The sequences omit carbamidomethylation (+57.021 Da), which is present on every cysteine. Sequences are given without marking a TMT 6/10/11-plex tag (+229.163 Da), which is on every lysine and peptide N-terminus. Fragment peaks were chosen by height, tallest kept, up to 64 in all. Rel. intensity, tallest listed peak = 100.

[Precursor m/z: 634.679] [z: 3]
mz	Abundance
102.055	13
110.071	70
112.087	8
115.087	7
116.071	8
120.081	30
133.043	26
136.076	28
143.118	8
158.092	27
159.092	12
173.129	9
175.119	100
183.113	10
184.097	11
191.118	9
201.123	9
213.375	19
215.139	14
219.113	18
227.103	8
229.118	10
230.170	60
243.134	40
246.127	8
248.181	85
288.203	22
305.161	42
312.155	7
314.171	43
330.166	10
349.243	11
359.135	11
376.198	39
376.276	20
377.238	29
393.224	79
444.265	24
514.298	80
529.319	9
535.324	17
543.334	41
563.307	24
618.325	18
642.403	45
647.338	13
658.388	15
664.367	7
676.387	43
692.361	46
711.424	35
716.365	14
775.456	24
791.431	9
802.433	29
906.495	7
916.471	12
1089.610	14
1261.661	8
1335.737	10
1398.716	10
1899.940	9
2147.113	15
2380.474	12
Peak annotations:
y1 +R 175.119
y2 +L 288.203
y4 +PE 514.298
y8 916.471
b2 +VD 444.265
b3 +V 543.334
b4 +V 642.403
b5 +C 802.433
y1-17 158.092
int. DVV 314.171
Imm-E 102.055
Imm-R-17 112.087
Imm-C(cam) 133.043
cleaved tag 230.170
Candidate sequences:
  VDVVCLASLSDPELR 99%
Chemical formula: C79[13C]4H141N20[15N]O27S
Backbone bonds with an ion: 8 of 14
Protein match: Integrator complex subunit 2 (INTS2, Q9H0H0)
Organism: Homo sapiens
Measured neutral mass: 1901.015 Da
Order not shown by the fragments: V1-D2, L6-A7, S8-D11, P12-E13

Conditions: Species: Homo sapiens. Sample details: material: esophageal biopsy; multiplexed: Barrett's esophagus, paired adjacent normal and non-Barrett's control biopsies. The digest was prepared with trypsin. Data were collected on Q Exactive HF-X. Peaks come from MaxQuant's processed lists, in which most multiply charged fragments are given as 1+.